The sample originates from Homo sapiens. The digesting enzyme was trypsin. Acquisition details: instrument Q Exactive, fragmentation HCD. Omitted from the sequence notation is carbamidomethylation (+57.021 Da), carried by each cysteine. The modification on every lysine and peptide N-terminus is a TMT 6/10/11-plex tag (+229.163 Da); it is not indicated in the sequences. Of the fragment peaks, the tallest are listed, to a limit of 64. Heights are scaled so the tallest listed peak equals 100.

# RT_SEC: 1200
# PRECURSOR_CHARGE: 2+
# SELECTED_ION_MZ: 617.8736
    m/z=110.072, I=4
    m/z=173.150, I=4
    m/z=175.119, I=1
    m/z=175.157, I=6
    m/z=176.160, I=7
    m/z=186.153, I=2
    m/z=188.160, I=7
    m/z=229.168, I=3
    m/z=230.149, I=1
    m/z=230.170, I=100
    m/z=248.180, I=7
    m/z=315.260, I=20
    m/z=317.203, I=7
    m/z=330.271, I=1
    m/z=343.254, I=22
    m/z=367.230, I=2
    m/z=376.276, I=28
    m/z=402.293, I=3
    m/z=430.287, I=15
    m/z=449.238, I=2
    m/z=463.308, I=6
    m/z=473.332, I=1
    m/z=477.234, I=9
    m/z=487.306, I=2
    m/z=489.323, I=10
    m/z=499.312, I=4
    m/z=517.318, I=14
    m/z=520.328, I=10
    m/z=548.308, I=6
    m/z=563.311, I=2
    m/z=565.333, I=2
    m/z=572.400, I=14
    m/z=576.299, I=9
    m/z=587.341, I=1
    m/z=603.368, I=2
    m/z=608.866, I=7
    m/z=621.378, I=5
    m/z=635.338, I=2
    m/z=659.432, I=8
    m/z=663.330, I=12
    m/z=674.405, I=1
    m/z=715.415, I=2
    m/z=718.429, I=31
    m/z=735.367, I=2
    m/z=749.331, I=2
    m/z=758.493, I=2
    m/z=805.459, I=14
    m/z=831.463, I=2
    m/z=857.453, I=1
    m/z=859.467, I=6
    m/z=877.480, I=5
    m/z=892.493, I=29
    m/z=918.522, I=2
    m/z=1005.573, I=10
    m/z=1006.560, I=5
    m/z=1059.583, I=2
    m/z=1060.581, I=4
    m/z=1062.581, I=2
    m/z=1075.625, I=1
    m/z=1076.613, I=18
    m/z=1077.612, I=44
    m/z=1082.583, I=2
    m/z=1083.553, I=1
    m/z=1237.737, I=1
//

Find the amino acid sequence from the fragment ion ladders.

Taking the precursor at m/z 617.8736 with its charge of 2+, we get a neutral mass of 1233.733 Da.

y series, read from the C-terminus, beginning at water plus a proton (19.018):
y1 376.276: +357.258 = K(+229.16)
y2 463.308: +87.032 = S
y3 520.328: +57.020 = G
y4 621.378: +101.050 = T
y5 718.429: +97.051 = P
y6 805.459: +87.030 = S
y7 892.493: +87.034 = S
What is left from the last y ion to MH+: 342.25 = L/I with the terminal +229.16

b ladder (N-terminus first), start = proton (1.007):
b1 343.254: +342.247 = L/I with the terminal +229.16
b2 430.287: +87.033 = S
b3 517.318: +87.031 = S
b5 715.415: +198.097 = a gap that could be P + T
b7 859.467: +144.052 = a gap that could be G + S
Going from the last b ion to the whole peptide (MH+ minus water): 357.26 = K(+229.16)

The peptide in the match is ISSPTGSK, at 1233.733 Da by calculation. These steps cannot tell L from I.

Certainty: 0.99
Fragment matches:
- 230.17: whole tag
- 315.26: a(1)+
- 343.25: b(1)+
- 376.28: y(1)+
- 402.29: a(2)+
- 430.29: b(2)+
- 463.31: y(2)+
- 489.32: a(3)+
- 499.31: b(3)-H2O+
- 517.32: b(3)+
- 520.33: y(3)+
- 603.37: y(4)-H2O+
- 608.87: precursor-H2O++
- 621.38: y(4)+
- 715.42: b(5)+
- 718.43: y(5)+
- 805.46: y(6)+
- 859.47: b(7)+
- 892.49: y(7)+